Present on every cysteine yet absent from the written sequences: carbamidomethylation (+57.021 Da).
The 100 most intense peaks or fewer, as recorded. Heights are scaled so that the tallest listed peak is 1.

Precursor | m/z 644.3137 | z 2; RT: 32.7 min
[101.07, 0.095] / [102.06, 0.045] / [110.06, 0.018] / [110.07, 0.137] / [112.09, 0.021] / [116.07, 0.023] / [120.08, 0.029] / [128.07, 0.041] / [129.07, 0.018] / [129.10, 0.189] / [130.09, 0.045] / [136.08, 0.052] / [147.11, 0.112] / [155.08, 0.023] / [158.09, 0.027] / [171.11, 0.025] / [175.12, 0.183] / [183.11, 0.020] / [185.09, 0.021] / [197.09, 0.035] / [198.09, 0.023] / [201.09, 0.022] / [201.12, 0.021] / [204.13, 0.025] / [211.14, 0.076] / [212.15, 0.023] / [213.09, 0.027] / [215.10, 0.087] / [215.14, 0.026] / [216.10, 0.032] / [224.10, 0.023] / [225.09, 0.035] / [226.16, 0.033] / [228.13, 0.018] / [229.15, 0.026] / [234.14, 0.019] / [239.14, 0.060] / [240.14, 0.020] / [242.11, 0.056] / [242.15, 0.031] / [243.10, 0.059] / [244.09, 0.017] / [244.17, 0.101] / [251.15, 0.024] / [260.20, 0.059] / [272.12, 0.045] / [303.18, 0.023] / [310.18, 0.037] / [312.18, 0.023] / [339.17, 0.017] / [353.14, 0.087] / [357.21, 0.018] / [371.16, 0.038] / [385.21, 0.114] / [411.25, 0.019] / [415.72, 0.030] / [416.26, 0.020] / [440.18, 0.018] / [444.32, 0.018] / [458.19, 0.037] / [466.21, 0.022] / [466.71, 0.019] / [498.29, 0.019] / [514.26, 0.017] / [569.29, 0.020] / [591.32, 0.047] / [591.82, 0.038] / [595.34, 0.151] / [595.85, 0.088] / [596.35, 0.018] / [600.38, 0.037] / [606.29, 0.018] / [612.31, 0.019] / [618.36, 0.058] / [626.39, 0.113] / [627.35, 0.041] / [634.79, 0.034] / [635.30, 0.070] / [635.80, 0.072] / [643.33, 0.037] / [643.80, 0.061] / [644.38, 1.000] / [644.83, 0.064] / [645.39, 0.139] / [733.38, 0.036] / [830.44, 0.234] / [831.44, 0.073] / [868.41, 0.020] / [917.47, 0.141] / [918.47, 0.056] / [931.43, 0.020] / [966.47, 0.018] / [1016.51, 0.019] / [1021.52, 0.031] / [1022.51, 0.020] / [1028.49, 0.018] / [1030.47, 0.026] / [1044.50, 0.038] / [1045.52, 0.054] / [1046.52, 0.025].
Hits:
- (+26)-ESQSPDTTIQR [85%]
- other [15%]
Mods: an acetaldehyde adduct on the N-terminus
Theoretical neutral mass: 1286.6103 Da
Precursor error: +2.0 ppm
Taxon: Homo sapiens
Measured neutral mass: 1286.613 Da
Ions assigned: 830.44 y7, 175.12 y1, 917.47 y8, 101.07 imm. Q, 215.10 a2, 353.14 b3-H2O, 831.44 y7 isotope, 635.80 parent-NH3 2+, 635.30 parent-H2O 2+, 243.10 b2, 618.36 y5, 918.47 y8 isotope, 1045.52 y9, 102.06 imm. E, 128.07 a1, 371.16 b3, 458.19 b4, 733.38 y6, 225.09 b2-H2O, 415.72 y7 2+, 158.09 y1-NH3, 1046.52 y9 isotope, 303.18 y2, 112.09 imm. R-NH3, 416.26 y3, 440.18 b4-H2O, 1028.49 y9-NH3, 514.26 y9-H2O 2+

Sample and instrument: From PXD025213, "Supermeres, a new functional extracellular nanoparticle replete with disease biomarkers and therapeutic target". The sample comes from Homo sapiens. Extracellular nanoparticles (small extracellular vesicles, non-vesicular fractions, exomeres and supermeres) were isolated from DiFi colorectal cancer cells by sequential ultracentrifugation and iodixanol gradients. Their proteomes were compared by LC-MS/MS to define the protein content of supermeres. Peptides were produced with trypsin as the protease. Fragmentation by HCD; spectra measured on Q Exactive Plus.